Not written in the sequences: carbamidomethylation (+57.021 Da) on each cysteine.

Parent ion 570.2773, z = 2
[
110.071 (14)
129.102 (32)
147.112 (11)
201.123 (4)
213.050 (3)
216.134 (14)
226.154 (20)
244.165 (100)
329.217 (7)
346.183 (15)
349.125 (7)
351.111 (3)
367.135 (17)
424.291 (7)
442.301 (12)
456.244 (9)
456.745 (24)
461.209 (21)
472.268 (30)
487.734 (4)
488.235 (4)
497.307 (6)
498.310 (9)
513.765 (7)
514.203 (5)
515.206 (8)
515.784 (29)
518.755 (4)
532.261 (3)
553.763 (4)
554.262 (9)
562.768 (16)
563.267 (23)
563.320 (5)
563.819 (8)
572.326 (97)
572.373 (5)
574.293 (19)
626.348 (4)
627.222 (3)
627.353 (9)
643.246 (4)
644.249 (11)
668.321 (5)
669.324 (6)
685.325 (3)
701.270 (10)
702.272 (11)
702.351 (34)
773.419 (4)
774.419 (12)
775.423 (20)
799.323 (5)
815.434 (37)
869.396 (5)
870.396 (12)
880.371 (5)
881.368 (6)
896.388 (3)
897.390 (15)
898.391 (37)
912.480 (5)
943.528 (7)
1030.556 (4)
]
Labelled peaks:
147.112,y1 +K
244.165,y2 +P
497.307,y5 +GPV
626.348,y6 +E
773.419,y7 +F
367.135,b3 +DNH
514.203,b4 +F
643.246,b5 +E
896.388,b8 +GPV
129.102,y1-H2O
226.154,y2-H2O
213.050,b2-NH3
349.125,b3-H2O
110.071,imm H
Top hit: DNHFEGPVPK (confidence 0.99)
Formula: C51H74N14O16 | Matched intensity: 26% | Peptide ends: one end was not made by the enzyme | Order taken from the database: D1-H3, G6-V8

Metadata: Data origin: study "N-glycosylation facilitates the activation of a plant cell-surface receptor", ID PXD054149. The sample derives from Arabidopsis thaliana. Protease for the digest: trypsin. The instrument was Orbitrap Fusion Lumos, and the fragmentation method was HCD.